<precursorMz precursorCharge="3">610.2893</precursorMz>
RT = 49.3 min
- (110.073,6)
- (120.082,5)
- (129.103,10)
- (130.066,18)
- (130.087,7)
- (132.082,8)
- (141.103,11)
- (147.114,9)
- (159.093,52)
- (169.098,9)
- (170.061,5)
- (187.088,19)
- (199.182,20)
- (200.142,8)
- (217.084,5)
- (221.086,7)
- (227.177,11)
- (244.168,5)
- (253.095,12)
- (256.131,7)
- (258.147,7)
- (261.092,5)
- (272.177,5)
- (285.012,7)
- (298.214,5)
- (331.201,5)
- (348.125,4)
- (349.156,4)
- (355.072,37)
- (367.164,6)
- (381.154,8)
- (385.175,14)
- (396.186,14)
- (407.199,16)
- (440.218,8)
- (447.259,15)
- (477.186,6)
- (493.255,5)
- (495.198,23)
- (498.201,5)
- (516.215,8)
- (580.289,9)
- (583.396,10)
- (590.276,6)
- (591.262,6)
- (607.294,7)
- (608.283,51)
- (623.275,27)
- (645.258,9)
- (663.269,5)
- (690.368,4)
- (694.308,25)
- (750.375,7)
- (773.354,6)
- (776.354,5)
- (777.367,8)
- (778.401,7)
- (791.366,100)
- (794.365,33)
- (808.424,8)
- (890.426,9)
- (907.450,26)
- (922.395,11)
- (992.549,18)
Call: N(deam)HQNIWLMPASEMEK, 0.98
Mods: deamidation on N1 | Elemental formula: C79H121N21O25S2 | Calculated monoisotopic mass: 1827.8284 Da | Precursor error: +9.7 ppm | Matched intensity: 65% | Cleavages seen: 11 of 14 | Protein match: DNA replication ATP-dependent helicase/nuclease DNA2 (DNA2, P51530) | Neutral mass: 1827.846 Da
Peak labels: 110.07 imm(H); 129.10 y1-H2O; 130.09 y1-NH3; 141.10 internal PA-CO; 147.11 y1; 159.09 imm(W); 169.10 internal PA; 217.08 internal SE; 253.10 b2; 256.13 internal PAS; 258.15 y2-H2O; 261.09 internal EM; 348.13 internal SEM; 381.15 b3; 385.18 internal PASE; 396.19 y7²⁺; 407.20 y3; 477.19 b4-H2O; 493.26 internal HQNI; 495.20 b4; 516.22 internal PASEM; 580.29 a5; 590.28 b5-H2O; 591.26 b5-NH3; 608.28 b5; 623.28 y5; 645.26 internal PASEME; 694.31 y6; 773.35 y7-H2O; 776.35 b6-H2O; 791.37 y7; 794.37 b6; 890.43 b7-NH3; 907.45 b7

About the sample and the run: The sample derives from Homo sapiens. Enzyme: trypsin. MS/MS fragmentation: HCD.